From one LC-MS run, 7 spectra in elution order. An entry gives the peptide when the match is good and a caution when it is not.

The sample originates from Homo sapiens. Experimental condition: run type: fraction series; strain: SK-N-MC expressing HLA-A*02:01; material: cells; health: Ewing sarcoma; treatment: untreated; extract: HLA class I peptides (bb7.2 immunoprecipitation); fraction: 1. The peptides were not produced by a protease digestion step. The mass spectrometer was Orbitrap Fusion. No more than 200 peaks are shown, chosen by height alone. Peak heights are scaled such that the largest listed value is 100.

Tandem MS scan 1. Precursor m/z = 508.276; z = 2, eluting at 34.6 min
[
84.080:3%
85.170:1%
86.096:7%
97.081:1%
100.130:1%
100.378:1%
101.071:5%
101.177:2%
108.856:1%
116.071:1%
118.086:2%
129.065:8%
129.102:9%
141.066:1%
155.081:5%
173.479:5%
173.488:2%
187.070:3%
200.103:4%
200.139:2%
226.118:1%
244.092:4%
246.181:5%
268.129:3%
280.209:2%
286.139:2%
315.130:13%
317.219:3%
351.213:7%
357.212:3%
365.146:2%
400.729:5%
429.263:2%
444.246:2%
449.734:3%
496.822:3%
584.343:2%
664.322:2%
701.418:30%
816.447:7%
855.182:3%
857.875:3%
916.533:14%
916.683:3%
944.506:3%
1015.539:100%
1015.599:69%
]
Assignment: AGADPSTVAKV (confidence 0.98)
Cleavages seen: 7 of 10
Species: Homo sapiens
Annotation: immonium K-NH3 = 84.080 | a2+ = 101.071 | y1+ = 118.086 | b2+ = 129.065 | b3+ = 200.103 | int(GAD) = 244.092 | y2+ = 246.181 | int(PST-H2O) = 268.129 | int(PST) = 286.139 | b4+ = 315.130 | y3+ = 317.219 | y7++ = 351.213 | y9++ = 444.246 | b10++ = 449.734 | int(PSTVAK) = 584.343 | y7+ = 701.418 | y8+ = 816.447 | y10+ = 944.506 | precursor+ = 1015.539

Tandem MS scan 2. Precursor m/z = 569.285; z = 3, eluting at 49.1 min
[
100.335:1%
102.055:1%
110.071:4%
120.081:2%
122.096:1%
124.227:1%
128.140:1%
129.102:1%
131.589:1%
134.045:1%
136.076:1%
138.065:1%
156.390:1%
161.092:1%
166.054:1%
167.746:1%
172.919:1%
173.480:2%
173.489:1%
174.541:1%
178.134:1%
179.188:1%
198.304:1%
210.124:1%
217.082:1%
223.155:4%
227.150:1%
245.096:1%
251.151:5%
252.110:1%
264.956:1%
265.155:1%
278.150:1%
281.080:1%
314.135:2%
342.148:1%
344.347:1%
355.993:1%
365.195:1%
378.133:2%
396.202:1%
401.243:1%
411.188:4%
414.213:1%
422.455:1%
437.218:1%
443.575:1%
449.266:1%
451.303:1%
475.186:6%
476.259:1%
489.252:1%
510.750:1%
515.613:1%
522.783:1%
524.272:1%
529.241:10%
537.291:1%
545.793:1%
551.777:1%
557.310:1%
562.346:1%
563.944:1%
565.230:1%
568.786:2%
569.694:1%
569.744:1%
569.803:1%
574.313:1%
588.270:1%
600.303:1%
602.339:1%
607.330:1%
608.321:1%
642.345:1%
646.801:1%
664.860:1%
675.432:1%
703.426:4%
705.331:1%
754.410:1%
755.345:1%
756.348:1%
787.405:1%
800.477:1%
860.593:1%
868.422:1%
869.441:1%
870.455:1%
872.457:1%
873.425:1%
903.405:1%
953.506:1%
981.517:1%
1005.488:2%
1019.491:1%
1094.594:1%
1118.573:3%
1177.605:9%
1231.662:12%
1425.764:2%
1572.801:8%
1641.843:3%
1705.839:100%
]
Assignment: HLYDPKNHILPPM(+15.99)D (confidence 0.99)
Cleavages seen: 9 of 13
Species: Homo sapiens
Annotation: immonium H = 110.071 | y1+ = 134.045 | immonium Y = 136.076 | y2-CH4SO+ = 217.082 | a2+ = 223.155 | b2+ = 251.151 | y2+ = 281.080 | y3-CH4SO+ = 314.135 | int(PPM(+15.99)) = 342.148 | int(NHI) = 365.195 | y3+ = 378.133 | b3-H2O+ = 396.202 | y4-CH4SO+ = 411.188 | b3+ = 414.213 | y4+ = 475.186 | y5-CH4SO+ = 524.272 | b4+ = 529.241 | y5+ = 588.270 | b10-H2O++ = 607.330 | b11++ = 664.860 | int(PKNHIL) = 703.426 | b8+ = 1005.488 | b9+ = 1118.573 | y10+ = 1177.605 | b10+ = 1231.662 | b12+ = 1425.764 | b13+ = 1572.801 | precursor+ = 1705.839

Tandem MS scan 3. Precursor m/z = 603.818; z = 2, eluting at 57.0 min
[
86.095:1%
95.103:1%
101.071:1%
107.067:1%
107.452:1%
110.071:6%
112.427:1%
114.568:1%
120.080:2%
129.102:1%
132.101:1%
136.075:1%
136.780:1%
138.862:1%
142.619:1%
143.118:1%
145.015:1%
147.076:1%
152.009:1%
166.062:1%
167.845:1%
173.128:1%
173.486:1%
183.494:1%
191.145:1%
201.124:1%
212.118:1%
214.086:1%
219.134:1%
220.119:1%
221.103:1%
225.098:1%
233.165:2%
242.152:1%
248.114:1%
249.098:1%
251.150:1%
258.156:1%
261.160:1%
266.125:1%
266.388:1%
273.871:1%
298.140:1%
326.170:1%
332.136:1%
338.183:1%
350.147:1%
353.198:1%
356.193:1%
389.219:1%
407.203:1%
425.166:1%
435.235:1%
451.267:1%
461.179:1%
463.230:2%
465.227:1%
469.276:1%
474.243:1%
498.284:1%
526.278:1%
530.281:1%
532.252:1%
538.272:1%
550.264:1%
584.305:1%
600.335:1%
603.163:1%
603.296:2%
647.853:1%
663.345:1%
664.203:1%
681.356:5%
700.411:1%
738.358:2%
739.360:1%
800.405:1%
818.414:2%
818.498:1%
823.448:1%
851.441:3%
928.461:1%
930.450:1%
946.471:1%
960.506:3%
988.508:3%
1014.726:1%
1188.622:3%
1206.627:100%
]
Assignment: QQVLDPAWHL (confidence 0.90)
Cleavages seen: 5 of 9
Species: Homo sapiens
Annotation: immonium L/I = 86.095 | a1+ = 101.071 | immonium H = 110.071 | y1+ = 132.101 | y2-H2O+ = 251.150 | b3-H2O+ = 338.183 | b3+ = 356.193 | b4-H2O+ = 451.267 | b4+ = 469.276 | y4+ = 526.278 | b9++ = 538.272 | b5+ = 584.305 | b6-H2O+ = 663.345 | b6+ = 681.356 | y6+ = 738.358 | y6+ M+1 = 739.360 | y7+ = 851.441 | precursor+ = 1206.627

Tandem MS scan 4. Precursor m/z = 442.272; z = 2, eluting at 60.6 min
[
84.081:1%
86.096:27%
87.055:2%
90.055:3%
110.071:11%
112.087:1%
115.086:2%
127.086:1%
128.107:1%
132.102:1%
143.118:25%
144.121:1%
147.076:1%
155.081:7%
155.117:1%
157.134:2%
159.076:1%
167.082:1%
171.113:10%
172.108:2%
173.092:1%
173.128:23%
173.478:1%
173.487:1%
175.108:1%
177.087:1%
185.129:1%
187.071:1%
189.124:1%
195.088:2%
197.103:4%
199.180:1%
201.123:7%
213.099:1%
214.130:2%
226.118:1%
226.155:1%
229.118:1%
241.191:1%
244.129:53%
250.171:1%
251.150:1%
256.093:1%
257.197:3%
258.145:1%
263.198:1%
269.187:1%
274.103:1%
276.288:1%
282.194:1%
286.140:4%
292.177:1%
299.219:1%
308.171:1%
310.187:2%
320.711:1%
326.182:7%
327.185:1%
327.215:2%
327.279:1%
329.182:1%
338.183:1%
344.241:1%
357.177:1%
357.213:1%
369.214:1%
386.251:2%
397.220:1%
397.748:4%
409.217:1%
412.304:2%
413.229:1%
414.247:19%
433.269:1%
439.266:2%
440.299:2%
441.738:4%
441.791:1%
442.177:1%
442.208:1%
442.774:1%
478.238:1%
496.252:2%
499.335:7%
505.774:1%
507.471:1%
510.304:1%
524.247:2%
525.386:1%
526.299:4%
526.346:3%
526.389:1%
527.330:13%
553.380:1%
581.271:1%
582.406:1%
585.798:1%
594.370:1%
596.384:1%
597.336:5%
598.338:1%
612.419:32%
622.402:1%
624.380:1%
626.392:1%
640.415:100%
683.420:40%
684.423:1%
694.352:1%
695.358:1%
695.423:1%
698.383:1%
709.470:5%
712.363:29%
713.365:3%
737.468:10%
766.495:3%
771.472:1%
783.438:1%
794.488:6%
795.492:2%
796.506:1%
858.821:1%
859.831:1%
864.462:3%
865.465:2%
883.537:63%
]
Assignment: SLLRGLPGA (confidence 0.90)
Cleavages seen: 6 of 8
Species: Homo sapiens
Annotation: immonium L/I = 86.096 | y1+ = 90.055 | immonium R-NH3 = 112.087 | int(PG-CO) = 127.086 | int(GL-CO) = 143.118 | int(GL-CO) M+1 = 144.121 | y2+ = 147.076 | int(PG) = 155.081 | int(GL) = 171.113 | a2+ = 173.128 | b2+ = 201.123 | int(RG) = 214.130 | y3-H2O+ = 226.118 | y3+ = 244.129 | b6++ = 320.711 | int(LRG) = 327.215 | y4+ = 357.213 | b8++ = 397.748 | precursor-H2O++ = 433.269 | int(LLRG) = 440.299 | a5+ = 499.335 | b5-NH3+ = 510.304 | b5+ = 527.330 | a6+ = 612.419 | b6-H2O+ = 622.402 | b6+ = 640.415 | y7+ = 683.420 | y7+ M+1 = 684.423 | a7+ = 709.470 | b7+ = 737.468 | a8+ = 766.495 | b8+ = 794.488 | b8+ M+1 = 795.492 | y8+ = 796.506 | precursor+ = 883.537

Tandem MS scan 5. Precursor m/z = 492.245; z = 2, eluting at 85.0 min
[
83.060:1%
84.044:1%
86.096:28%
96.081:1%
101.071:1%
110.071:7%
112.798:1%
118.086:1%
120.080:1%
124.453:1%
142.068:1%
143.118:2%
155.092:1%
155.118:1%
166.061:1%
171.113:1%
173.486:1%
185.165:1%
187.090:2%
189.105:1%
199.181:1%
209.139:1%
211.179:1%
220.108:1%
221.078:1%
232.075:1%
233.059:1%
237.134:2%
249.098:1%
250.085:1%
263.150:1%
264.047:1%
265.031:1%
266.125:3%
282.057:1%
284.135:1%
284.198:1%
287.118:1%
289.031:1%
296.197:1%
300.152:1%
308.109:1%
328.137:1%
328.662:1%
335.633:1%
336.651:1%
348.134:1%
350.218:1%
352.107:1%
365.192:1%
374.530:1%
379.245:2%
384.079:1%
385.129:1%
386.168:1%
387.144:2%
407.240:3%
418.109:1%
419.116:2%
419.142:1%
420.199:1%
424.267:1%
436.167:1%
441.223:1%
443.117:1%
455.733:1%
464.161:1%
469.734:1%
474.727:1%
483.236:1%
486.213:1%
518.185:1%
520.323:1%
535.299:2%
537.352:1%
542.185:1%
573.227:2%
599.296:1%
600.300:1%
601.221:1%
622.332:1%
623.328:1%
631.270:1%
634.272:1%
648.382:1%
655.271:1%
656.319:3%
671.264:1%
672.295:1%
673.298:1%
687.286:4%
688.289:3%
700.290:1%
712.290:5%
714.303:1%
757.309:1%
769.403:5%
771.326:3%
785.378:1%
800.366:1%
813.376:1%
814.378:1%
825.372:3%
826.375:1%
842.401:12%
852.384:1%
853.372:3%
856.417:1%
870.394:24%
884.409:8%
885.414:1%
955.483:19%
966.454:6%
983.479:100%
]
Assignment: no reliable match

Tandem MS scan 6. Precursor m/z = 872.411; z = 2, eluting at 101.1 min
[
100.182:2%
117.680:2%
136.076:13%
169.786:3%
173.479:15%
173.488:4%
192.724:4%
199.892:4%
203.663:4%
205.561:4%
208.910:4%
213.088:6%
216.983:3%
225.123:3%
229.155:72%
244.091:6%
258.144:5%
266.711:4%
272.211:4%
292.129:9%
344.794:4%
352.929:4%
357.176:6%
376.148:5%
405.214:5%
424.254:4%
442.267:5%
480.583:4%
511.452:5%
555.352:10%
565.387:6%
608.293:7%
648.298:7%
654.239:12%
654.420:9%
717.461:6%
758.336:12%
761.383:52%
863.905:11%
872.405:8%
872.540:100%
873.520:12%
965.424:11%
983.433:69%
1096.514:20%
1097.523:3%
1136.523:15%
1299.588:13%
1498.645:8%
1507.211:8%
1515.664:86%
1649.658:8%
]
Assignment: YQLDQLPDYYDTPL (confidence 0.98)
Cleavages seen: 7 of 13
Species: Homo sapiens
Annotation: immonium Y = 136.076 | int(PD) = 213.088 | y2+ = 229.155 | int(DQ) = 244.091 | b2+ = 292.129 | int(QLD) = 357.176 | int(PDY) = 376.148 | b3+ = 405.214 | y5+ = 608.293 | b5+ = 648.298 | int(PDYYD) = 654.239 | b6+ = 761.383 | precursor++ = 872.405 | y8-H2O+ = 965.424 | y8+ = 983.433 | y9+ = 1096.514 | y9+ M+1 = 1097.523 | b9+ = 1136.523 | b10+ = 1299.588 | b12-NH3+ = 1498.645 | b12+ = 1515.664

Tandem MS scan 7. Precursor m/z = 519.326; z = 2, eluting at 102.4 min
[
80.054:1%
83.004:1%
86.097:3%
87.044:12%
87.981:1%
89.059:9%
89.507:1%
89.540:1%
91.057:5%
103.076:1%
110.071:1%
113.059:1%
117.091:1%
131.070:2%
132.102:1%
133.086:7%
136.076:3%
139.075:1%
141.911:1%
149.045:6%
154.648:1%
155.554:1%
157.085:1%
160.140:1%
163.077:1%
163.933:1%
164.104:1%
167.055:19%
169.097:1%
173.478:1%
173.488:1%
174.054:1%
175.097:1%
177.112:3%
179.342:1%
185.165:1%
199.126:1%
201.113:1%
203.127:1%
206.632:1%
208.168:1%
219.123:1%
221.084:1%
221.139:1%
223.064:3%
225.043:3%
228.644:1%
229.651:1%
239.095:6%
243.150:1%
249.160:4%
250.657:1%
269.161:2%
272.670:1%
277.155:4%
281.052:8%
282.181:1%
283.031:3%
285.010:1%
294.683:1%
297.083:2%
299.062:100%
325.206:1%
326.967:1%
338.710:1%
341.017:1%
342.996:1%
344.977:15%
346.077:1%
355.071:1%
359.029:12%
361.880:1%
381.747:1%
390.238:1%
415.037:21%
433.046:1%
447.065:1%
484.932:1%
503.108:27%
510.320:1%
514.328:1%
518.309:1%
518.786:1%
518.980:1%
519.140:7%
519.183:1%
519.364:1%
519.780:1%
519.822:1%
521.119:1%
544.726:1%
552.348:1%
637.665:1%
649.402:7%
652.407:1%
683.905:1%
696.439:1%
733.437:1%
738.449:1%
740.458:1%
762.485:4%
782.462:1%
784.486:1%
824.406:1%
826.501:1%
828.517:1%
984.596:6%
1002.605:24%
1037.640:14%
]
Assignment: unassigned